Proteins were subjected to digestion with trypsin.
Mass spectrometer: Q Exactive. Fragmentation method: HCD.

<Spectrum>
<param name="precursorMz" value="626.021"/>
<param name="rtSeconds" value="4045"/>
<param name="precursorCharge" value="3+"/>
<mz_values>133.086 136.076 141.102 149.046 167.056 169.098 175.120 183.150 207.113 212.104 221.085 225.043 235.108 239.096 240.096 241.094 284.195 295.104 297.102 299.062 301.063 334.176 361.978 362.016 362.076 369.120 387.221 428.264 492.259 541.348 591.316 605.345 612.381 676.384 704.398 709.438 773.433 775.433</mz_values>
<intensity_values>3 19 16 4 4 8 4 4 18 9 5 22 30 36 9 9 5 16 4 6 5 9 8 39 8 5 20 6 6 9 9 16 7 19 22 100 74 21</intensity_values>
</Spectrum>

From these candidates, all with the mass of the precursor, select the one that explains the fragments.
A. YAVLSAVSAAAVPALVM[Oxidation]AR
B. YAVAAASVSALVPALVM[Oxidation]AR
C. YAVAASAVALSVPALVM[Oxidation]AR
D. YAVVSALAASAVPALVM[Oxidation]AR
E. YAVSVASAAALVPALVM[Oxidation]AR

D, sequence YAVVSALAASAVPALVM[Oxidation]AR. Looking at matched b and y ions, we get 9 for A, 8 for B, 8 for C, 11 for D and 9 for E.

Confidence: confident
What each peak is: 136.076 = imm(Y), 141.102 = internal-PA-CO, 169.098 = internal-PA, 175.120 = y1, 207.113 = a2, 235.108 = b2, 284.195 = internal-ALV, 334.176 = b3, 387.221 = y7++, 428.264 = y4-CH4SO, 492.259 = y4, 541.348 = y5-CH4SO, 591.316 = b6, 605.345 = y5, 612.381 = y6-CH4SO, 676.384 = y6, 704.398 = b7, 709.438 = y7-CH4SO, 773.433 = y7, 775.433 = b8